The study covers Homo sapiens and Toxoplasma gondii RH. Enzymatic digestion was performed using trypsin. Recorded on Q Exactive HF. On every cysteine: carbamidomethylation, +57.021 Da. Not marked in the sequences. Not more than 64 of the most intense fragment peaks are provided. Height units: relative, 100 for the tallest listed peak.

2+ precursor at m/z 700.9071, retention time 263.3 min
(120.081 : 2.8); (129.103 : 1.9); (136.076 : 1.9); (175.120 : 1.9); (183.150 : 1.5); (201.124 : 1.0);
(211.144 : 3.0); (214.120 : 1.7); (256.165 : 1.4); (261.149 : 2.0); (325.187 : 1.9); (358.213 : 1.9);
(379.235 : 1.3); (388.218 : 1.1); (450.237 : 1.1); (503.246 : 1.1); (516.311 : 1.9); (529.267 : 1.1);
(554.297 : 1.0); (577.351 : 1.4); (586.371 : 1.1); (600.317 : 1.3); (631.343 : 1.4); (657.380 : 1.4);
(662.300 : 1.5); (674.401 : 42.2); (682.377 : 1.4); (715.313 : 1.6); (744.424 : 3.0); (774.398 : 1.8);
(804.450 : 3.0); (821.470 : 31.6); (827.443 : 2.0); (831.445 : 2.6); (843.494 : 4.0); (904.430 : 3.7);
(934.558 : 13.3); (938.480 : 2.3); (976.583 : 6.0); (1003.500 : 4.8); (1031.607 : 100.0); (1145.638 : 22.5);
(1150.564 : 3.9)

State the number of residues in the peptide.
A total of 13 residues.

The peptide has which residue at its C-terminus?
R, arginine.

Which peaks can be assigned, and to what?
120.081 -> immonium F, 129.103 -> a2+, 175.120 -> y1+, 183.150 -> PL-CO internal, 211.144 -> PL internal, 214.120 -> VN internal, 256.165 -> b3+, 325.187 -> NPL internal, 358.213 -> PLF internal, 450.237 -> b5-NH3+, 516.311 -> y9++, 577.351 -> y5+, 657.380 -> y6-NH3+, 674.401 -> y6+, 804.450 -> y7-NH3+, 821.470 -> y7+, 934.558 -> y8+, 1031.607 -> y9+, 1145.638 -> y10+

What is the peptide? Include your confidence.
GVVNPLFPAFLAR
Certainty: 0.99

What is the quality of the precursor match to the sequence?
Referenced to the computed m/z of 700.9061, the error is +1.5 ppm.